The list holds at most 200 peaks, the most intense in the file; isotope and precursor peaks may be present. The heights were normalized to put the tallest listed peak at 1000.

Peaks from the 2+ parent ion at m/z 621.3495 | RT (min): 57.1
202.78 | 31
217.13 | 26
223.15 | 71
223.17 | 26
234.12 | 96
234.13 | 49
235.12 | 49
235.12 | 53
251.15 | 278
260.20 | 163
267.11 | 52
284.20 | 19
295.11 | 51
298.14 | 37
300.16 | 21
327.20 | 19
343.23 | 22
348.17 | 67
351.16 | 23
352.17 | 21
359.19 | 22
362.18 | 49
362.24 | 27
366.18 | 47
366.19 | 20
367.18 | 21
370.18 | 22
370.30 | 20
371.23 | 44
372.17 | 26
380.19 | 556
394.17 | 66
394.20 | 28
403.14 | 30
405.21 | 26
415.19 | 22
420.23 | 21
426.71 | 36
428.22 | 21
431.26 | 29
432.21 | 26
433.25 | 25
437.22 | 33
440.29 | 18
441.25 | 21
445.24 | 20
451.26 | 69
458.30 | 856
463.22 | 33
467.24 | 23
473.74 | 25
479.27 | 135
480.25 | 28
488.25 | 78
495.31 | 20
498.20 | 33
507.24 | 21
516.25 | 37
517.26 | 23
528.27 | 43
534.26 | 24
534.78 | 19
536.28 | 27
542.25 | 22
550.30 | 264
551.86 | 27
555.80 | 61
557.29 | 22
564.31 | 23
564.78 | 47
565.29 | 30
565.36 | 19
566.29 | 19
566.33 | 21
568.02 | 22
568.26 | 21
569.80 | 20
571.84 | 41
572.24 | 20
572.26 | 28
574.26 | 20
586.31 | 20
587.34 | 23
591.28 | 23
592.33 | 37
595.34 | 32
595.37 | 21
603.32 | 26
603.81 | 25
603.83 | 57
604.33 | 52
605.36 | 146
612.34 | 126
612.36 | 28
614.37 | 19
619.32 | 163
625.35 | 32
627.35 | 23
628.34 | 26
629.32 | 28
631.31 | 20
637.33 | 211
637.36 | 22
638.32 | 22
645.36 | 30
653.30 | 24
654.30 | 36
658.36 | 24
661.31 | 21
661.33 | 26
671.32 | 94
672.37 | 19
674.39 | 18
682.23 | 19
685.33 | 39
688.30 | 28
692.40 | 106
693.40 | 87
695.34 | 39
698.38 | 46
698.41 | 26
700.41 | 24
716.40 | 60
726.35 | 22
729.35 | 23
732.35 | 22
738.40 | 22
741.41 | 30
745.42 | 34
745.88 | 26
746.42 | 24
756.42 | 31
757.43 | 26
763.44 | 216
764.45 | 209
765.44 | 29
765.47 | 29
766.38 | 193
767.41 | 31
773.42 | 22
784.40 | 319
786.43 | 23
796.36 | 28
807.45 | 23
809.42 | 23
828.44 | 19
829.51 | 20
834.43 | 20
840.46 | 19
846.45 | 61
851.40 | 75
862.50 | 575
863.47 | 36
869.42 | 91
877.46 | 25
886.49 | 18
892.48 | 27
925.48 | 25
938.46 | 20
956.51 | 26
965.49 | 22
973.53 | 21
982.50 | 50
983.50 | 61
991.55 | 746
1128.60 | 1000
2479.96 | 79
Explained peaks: y2+ +IK = 260.20, y4+ +PT = 458.30, y5+ +F = 605.36, y6+ +S = 692.40, y7+ +A = 763.44, y8+ +V = 862.50, y9+ +E = 991.55, y10+ +H = 1128.60, b2+ +LH = 251.15, b3+ +E = 380.19, b4+ +V = 479.27, b5+ +A = 550.30, b6+ +S = 637.33, b7+ +F = 784.40, b9+ +PT = 982.50, y3-H2O+ = 343.23, y4-H2O+ = 440.29, y6-H2O+ = 674.39, y7-H2O+ = 745.42, y9-H2O+ = 973.53, y10-H2O++ = 555.80, b3-H2O+ = 362.18, b6-H2O+ = 619.32, b7-H2O+ = 766.38, a2+ = 223.15, a4+ = 451.26, prec-H2O++ = 612.34, int(EVA) = 300.16, int(HEV-H2O) = 348.17, int(HEV) = 366.18, int(VASF) = 405.21, int(HEVA) = 437.22, int(HEV) isotope = 367.18, y6+ isotope = 693.40, y7-H2O+ isotope = 746.42, y7+ isotope = 764.45, b9+ isotope = 983.50
Interpretation: LHEVASFPTIK
Probability: 99%
Also possible: n/a
Modifications: none
Calculated mass: 1240.6816 Da
Cleavages seen: 8 of 10
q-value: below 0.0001
Protein match: Protein disulfide-isomerase C17H9.14c (SPAC17H9.14c, O13811)
Location: 209-219

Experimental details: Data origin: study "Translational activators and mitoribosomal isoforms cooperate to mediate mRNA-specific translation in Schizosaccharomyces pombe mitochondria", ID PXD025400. Sample source (organism): Schizosaccharomyces pombe 927. Recorded for this sample: material: mitochondria; extract: anti-cMyc immunoprecipitate. For digestion, trypsin was used. Which instrument? timsTOF Pro.